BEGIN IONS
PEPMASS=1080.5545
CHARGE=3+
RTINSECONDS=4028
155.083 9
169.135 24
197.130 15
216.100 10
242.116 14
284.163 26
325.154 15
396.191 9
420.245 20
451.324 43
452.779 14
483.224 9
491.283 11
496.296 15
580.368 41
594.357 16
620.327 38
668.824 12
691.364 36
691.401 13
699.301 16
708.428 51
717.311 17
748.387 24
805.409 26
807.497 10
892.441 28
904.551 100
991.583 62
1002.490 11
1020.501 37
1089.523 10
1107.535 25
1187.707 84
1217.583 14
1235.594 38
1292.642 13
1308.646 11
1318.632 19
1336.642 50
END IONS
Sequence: (+304.21)-DAEAGGSQSQTPGSTASSEPVSPVQEK(+304.21)
Probability correct: 0.99
Other possibilities: none
Matched intensity: 91% | Bonds covered: 18 of 26 | Neutral mass: 3238.642 Da
Peak labels:
451.324,y1
580.368,y2
708.428,y3
807.497,y4
904.551,y5
452.779,y5(2+)
991.583,y6
496.296,y6(2+)
1187.707,y8
594.357,y8(2+)
420.245,b1
491.283,b2
620.327,b3
691.364,b4
748.387,b5
805.409,b6
892.441,b7
1020.501,b8
1107.535,b9
1235.594,b10
1336.642,b11
691.401,y3-NH3
1002.490,b8-H2O
1089.523,b9-H2O
1217.583,b10-H2O
1318.632,b11-H2O
1308.646,a11
155.083,internal PG
169.135,internal PV-CO
197.130,internal PV
216.100,internal SQ
242.116,internal PGS
284.163,internal PVS

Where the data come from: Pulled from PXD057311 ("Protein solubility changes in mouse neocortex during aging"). The sample under study is from Mus musculus. Sample details: run type: fraction series; material: neocortex; fraction: basic pH fraction 30. The digest was prepared with trypsin. The fragmentation method was HCD, and the measurements were made on Orbitrap Exploris 480.